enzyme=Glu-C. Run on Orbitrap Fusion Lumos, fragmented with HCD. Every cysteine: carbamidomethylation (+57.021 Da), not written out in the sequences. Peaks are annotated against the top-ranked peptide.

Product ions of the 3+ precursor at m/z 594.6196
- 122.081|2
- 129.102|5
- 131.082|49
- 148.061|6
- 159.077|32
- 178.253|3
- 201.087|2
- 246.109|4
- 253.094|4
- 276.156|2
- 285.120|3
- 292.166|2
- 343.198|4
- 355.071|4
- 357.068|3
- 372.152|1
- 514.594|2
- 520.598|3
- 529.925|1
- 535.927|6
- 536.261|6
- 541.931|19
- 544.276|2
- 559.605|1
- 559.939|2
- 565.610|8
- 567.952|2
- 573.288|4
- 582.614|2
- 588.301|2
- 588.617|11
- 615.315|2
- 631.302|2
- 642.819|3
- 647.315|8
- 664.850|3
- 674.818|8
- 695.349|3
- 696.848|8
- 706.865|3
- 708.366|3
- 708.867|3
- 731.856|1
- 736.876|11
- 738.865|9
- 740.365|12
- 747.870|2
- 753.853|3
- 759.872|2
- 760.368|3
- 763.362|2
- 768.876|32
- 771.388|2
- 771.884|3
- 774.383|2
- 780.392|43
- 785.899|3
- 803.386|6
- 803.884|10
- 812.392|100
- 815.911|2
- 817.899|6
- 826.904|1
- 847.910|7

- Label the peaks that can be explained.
  148.06 = y1, 276.16 = y2, 763.36 = y6, 647.32 = y11^2, 696.85 = y12^2, 740.37 = y13^2, 768.88 = y14^2, 812.39 = y15^2, 541.93 = y15^3, 847.91 = y16^2, 565.61 = y16^3, 159.08 = b2, 246.11 = b3, 753.85 = b15^2, 817.90 = b16^2, 615.32 = y11-CH4SO^2, 664.85 = y12-CH4SO^2, 708.37 = y13-CH4SO^2, 731.86 = y13-NH3^2, 736.88 = y14-CH4SO^2, 759.87 = y14-H2O^2, 760.37 = y14-NH3^2, 780.39 = y15-CH4SO^2, 803.39 = y15-H2O^2, 803.88 = y15-NH3^2, 815.91 = y16-CH4SO^2, 285.12 = b4-H2O, 372.15 = b5-H2O, 131.08 = a2, 573.29 = precursor-CH4SO^3, 588.62 = precursor-H2O^3, 708.87 = y13-CH4SO^2 isotope

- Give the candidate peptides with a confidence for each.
  SASGSVGRVAM[Oxidation]SREDKE
Probability correct: 99%